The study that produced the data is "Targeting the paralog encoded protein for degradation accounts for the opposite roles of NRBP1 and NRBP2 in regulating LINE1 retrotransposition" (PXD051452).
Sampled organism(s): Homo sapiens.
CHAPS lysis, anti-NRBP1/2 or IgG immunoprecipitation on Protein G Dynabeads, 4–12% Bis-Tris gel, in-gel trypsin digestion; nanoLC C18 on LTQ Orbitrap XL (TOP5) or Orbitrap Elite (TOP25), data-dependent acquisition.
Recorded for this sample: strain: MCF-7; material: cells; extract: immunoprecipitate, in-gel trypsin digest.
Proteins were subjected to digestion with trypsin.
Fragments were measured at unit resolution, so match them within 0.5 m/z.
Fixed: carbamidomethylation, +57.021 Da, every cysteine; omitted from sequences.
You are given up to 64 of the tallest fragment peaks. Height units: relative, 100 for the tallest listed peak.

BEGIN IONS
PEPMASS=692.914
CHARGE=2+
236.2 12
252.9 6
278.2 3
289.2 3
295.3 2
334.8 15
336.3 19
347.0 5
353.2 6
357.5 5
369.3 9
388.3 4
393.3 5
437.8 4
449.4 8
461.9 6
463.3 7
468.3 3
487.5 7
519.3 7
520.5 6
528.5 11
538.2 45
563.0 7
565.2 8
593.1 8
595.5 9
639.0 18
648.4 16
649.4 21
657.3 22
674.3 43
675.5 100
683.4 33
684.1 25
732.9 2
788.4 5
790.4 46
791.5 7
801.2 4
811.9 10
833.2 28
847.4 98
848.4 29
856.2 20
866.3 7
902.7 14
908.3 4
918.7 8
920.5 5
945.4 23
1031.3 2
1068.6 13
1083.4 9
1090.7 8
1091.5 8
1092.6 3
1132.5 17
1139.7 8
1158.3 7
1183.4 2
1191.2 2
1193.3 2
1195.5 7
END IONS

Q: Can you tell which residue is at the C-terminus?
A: Lysine, i.e. K.

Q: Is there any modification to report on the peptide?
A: None.

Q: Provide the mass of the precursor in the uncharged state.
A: Mass (neutral) 1383.813 Da, computed as (m/z − 1.00728) × 2.

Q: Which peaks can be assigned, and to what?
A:
- 388.3: y4
- 519.3: y5
- 657.3: y6-H2O
- 675.5: y6
- 683.4: precursor-H2O^2
- 866.3: b8
- 945.4: y9
- 1068.6: b10
- 1139.7: y11-H2O

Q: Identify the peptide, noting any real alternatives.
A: RAVLQAARMAGLK
P(correct): 98%

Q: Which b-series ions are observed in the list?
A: b8 and b10.